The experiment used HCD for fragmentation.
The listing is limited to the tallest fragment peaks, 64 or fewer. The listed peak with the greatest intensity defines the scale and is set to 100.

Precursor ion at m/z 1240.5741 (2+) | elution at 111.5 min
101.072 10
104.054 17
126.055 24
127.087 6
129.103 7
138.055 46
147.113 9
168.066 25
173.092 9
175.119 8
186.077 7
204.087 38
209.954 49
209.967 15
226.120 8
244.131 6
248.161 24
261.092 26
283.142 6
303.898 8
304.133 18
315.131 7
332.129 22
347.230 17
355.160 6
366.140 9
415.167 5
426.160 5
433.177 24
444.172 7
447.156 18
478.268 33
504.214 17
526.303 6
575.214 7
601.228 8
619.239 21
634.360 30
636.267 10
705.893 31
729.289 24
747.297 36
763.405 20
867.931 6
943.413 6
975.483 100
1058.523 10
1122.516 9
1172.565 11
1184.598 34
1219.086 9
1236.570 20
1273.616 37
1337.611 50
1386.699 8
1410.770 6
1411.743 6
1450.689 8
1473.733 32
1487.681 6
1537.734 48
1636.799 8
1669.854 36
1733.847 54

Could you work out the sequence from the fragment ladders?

Precursor: m/z 1240.5741; charge: 2+; neutral mass: 2479.134 Da.

From the C-terminus, the y series, with water plus one proton (19.018) as its origin:
y1 147.113: +128.095 = K
y2 248.161: +101.048 = T
y3 347.230: +99.069 = V
y4 478.268: +131.038 = M
y 634.360: +156.092 = a gap that fits R, or G + V (order open)
y 763.405: +129.045 = E
y 975.483: +212.078 = a gap that fits D + P (order open)
y 1122.516: +147.033 = M(+15.99)
y 1236.570: +114.054 = N
y 1337.611: +101.041 = T
y 1450.689: +113.078 = L/I
y 1537.734: +87.045 = S
y 1636.799: +99.065 = V
y 1733.847: +97.048 = P
Beyond the last y ion, up to the whole peptide (MH+): 746.29 = an unresolved gap

b ladder, starting at 1.007 for a proton, read from the N-terminus:
b2 173.092: +172.085 = a gap that fits A + T (order open)
b3 304.133: +131.041 = M
b4 433.177: +129.044 = E
b5 504.214: +71.037 = A
b6 619.239: +115.025 = D
b7 747.297: +128.058 = Q
b9 943.413: +196.116 = a gap that fits P + V (order open)

These steps get as far as <gap 172.085>MEADQPVSLTNM[Oxidation]<gap 212.078>E<gap 156.092>MVTK, leaving the gaps open. I and L are not distinguished.

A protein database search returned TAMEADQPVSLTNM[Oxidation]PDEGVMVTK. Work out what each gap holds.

TA weighs 172.085, for the gap of 172.085.
PD weighs 212.080, for the gap of 212.078.
GV weighs 156.090, for the gap of 156.092.
Peptide mass: 2479.128 Da (calculated).

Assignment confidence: 99%
What each peak is: 101.072 immonium Q, 104.054 immonium M, 129.103 y1-H2O, 147.113 y1, 173.092 b2, 226.120 int QP, 248.161 y2, 261.092 int ME, 304.133 b3, 315.131 int ADQ, 332.129 int AME, 347.230 y3, 415.167 b4-H2O, 433.177 b4, 444.172 int EADQ, 447.156 int MEAD, 478.268 y4, 504.214 b5, 601.228 b6-H2O, 619.239 b6, 634.360 y6, 729.289 b7-H2O, 747.297 b7, 763.405 y7, 943.413 b9, 975.483 y9, 1058.523 y10-CH4SO, 1122.516 y10, 1172.565 y11-CH4SO, 1236.570 y11, 1273.616 y12-CH4SO, 1337.611 y12, 1386.699 y13-CH4SO, 1450.689 y13, 1473.733 y14-CH4SO, 1537.734 y14, 1636.799 y15, 1669.854 y16-CH4SO, 1733.847 y16